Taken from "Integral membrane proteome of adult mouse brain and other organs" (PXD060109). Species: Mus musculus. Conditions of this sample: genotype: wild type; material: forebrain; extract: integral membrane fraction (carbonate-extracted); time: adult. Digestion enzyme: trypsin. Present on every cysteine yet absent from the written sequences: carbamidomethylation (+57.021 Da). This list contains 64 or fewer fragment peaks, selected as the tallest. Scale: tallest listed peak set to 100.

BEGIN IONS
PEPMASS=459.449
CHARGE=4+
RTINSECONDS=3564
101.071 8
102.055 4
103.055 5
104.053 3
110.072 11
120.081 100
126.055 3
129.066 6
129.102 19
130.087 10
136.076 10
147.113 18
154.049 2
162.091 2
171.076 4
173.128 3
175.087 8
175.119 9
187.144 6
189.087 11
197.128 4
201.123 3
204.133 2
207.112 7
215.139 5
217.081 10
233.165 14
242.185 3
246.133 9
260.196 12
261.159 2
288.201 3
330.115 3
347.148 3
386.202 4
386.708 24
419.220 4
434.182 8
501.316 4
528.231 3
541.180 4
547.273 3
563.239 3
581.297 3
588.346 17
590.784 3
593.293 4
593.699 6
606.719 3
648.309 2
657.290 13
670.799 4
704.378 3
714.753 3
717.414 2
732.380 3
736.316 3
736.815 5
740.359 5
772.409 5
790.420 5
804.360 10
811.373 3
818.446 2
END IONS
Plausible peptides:
1) FSEMCHSSHDDLEIK | 99%
Mods: only the fixed ones; Formula: C76H115N21O28S2; Cleavages seen: 7 of 14; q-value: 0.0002; Protein: Protein EFR3 homolog B (Efr3b, Q6ZQ18); Protein positions: 146-160; Species: Mus musculus; Precursor neutral mass: 1833.767 Da; Order taken from the database: S2-E3, H6-H9, D10-E13
Interpreted peaks:
m/z 102.055: imm(E)
m/z 104.053: imm(M)
m/z 110.072: imm(H)
m/z 120.081: imm(F)
m/z 129.102: y1-H2O
m/z 130.087: y1-NH3
m/z 147.113: y1
m/z 207.112: a2
m/z 242.185: y2-H2O
m/z 260.196: y2
m/z 563.239: y14 3+
m/z 590.784: y10 2+
m/z 670.799: y11 2+
m/z 732.380: y6
m/z 736.316: y12 2+